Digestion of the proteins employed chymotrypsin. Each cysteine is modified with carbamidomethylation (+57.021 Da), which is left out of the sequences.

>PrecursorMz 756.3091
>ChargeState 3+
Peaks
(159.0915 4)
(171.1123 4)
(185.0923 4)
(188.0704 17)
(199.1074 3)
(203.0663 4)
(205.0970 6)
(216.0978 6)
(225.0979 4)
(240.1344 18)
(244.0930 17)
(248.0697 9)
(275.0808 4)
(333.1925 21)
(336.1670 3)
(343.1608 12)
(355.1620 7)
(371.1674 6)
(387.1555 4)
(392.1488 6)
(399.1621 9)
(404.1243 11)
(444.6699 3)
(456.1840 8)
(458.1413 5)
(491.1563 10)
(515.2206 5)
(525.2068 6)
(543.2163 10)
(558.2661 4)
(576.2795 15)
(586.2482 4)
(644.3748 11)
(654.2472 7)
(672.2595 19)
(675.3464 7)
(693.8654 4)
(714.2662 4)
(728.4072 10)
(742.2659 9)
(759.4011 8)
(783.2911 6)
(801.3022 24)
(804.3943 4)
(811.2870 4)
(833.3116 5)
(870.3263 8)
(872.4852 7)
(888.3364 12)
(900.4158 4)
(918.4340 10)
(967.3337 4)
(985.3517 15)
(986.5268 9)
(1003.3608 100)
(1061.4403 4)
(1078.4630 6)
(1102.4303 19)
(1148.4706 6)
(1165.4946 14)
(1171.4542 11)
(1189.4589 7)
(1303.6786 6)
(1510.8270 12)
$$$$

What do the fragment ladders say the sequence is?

The precursor ion (m/z 756.3091, charge 3+) has a neutral mass of 2265.905 Da.

Reading the y ions from the C-terminus, with water plus a proton (19.018) as the start:
y1 205.0970: +186.0792 = W
y2 333.1925: +128.0955 = K
y4 576.2795: +243.0870 = a gap that could be D + Q, or E + N, or G + W
y5 675.3464: +99.0669 = V
y6 804.3943: +129.0479 = E
y7 918.4340: +114.0397 = N
y8 1078.4630: +160.0290 = C(+57.02)
y9 1165.4946: +87.0316 = S
Last y ion to whole peptide (MH+): 1101.42 = residues left unassigned

The b-ion series, read from the N-terminus, with a start of 1.007 (one proton):
b(n) 399.1621: +398.1548 = residues left unassigned
b(n) 456.1840: +57.0219 = G
b(n) 543.2163: +87.0323 = S
b(n) 672.2595: +129.0432 = E
b(n) 801.3022: +129.0427 = E
b(n) 888.3364: +87.0342 = S
b(n) 1003.3608: +115.0244 = D
b(n) 1102.4303: +99.0695 = V
b(n) 1189.4589: +87.0286 = S

From these steps alone: <gap 398.1548>GSEESDVSCNEV<gap 243.0870>KW.

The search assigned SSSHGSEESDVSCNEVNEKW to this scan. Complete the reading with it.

Gap 398.1548 -> SSSH (398.155)
Gap 243.0870 -> NE (243.086)
The peptide's calculated mass is 2265.908 Da.

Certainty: high, 99%
Annotated peaks: 159.0915 Imm-W, 203.0663 internal SD, 205.0970 y1, 225.0979 internal SH, 244.0930 b3-H2O, 248.0697 internal SC, 275.0808 internal CN, 333.1925 y2, 343.1608 internal NEV, 371.1674 a4, 392.1488 b8-H2O^2, 399.1621 b4, 404.1243 internal CNE, 444.6699 b9^2, 456.1840 b5, 491.1563 internal SCNE, 515.2206 a6, 525.2068 b6-H2O, 543.2163 b6, 558.2661 y4-H2O, 576.2795 y4, 654.2472 b7-H2O, 672.2595 b7, 675.3464 y5, 783.2911 b8-H2O, 801.3022 b8, 804.3943 y6, 870.3263 b9-H2O, 888.3364 b9, 900.4158 y7-H2O, 918.4340 y7, 985.3517 b10-H2O, 1003.3608 b10, 1061.4403 y8-NH3, 1078.4630 y8, 1102.4303 b11, 1148.4706 y9-NH3, 1165.4946 y9, 1171.4542 b12-H2O, 1189.4589 b12